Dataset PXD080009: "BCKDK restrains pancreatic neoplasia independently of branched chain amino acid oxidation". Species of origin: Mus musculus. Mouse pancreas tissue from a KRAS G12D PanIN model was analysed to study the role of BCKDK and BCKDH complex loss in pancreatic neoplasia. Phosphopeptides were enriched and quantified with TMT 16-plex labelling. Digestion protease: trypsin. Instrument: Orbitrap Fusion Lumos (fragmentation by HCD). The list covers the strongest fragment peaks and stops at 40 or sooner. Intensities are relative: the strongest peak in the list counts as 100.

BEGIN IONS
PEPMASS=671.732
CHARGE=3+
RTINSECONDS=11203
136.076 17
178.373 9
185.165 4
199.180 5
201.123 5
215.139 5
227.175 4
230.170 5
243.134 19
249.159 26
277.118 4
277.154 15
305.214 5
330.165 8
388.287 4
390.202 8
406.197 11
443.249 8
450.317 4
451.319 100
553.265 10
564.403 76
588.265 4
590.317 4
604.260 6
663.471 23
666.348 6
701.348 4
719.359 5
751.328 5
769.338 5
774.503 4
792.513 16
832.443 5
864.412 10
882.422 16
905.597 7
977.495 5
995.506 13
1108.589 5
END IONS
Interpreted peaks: {"451.319": "y1", "564.403": "y2", "663.471": "y3", "792.513": "y4", "905.597": "y5", "277.154": "b2", "406.197": "b3", "553.265": "b4", "666.348": "b5", "882.422": "b7", "995.506": "b8", "1108.589": "b9", "774.503": "y4-H2O", "864.412": "b7-H2O", "977.495": "b8-H2O", "249.159": "a2", "199.180": "II-CO internal", "201.123": "IS internal", "215.139": "LE-CO internal", "227.175": "II internal", "243.134": "LE internal", "277.118": "EF internal", "330.165": "ISE internal", "390.202": "LEF internal", "443.249": "ISEI internal", "136.076": "Y immonium", "305.214": "whole tag"}
Peptide candidates:
- YLEFISEIIIEVLK[TMTpro] [confident]
Chemical formula: C91[13C]7H158N16[15N]2O26; Calculated monoisotopic mass: 2012.1770 Da; Matched intensity: 87%; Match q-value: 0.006; Residues whose order the peaks leave open: Y1-L2, S6-E7